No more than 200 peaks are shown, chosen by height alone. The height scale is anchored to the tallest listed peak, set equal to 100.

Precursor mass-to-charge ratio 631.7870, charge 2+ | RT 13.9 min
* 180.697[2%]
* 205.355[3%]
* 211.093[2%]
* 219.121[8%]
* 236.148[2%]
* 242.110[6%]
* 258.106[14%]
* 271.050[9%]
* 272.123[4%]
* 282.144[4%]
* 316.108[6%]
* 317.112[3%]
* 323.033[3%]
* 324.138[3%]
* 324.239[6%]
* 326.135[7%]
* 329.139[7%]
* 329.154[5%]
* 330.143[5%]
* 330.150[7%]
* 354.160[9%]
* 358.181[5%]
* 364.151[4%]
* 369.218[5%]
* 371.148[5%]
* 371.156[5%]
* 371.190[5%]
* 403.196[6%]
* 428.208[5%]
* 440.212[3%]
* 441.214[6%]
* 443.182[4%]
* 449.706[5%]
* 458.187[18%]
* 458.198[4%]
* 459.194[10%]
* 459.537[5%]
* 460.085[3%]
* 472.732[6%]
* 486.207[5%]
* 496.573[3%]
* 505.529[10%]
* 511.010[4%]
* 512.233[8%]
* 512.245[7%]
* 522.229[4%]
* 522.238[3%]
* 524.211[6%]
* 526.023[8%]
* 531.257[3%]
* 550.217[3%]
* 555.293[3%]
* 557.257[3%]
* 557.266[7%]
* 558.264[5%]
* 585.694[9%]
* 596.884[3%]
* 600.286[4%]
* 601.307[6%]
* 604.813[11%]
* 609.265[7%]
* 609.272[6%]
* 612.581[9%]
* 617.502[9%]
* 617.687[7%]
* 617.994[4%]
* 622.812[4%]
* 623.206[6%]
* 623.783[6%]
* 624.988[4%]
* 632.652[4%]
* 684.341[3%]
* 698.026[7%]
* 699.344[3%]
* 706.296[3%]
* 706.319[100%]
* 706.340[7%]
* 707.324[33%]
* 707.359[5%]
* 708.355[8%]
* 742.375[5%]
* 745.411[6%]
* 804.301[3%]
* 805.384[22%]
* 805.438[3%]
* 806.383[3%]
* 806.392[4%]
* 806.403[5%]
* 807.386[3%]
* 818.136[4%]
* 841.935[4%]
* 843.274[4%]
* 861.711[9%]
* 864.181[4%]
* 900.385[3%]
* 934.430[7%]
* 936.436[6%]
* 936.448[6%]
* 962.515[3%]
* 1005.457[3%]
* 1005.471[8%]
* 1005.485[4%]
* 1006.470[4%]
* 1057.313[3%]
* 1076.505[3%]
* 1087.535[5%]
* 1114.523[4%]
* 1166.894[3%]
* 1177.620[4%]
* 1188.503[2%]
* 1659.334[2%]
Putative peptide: DAAAEVPSRDTM (confidence 0.99)
Mods: none
Molecular formula: C50H83N15O21S
Calculated mass: 1261.5609 Da
Precursor error: -1.1 ppm
Matched intensity: 38%
Bond coverage: 8 of 11
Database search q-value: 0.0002
From protein: Chromogranin-A (Chga, P26339)
Residues whose order the peaks leave open: D1-A2, R9-T11
Fragment ions: 706.319: y6, 707.324: y6+i, 805.384: y7, 458.187: b5, 258.106: b3, 459.194: b5+i, 1005.471: y9, 609.265: y5, 557.266: b11(2+), 329.139: b4, 934.430: y8, 403.196: y7(2+), 371.190: internal-AAEV, 806.392: y7+i, 1006.470: y9+i, 272.123: internal-AAE, 557.257: b6, 522.238: y4, 440.212: b9-H2O(2+), 1076.505: y10, 806.383: y7+i, 807.386: y7+2i

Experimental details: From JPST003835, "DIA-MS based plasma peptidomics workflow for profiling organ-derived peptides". The sample is from Mus musculus. Recorded for this sample: material: cerebellum; extract: endogenous peptide extract. Enzyme: none (no digestion step). Instrument of acquisition: timsTOF HT.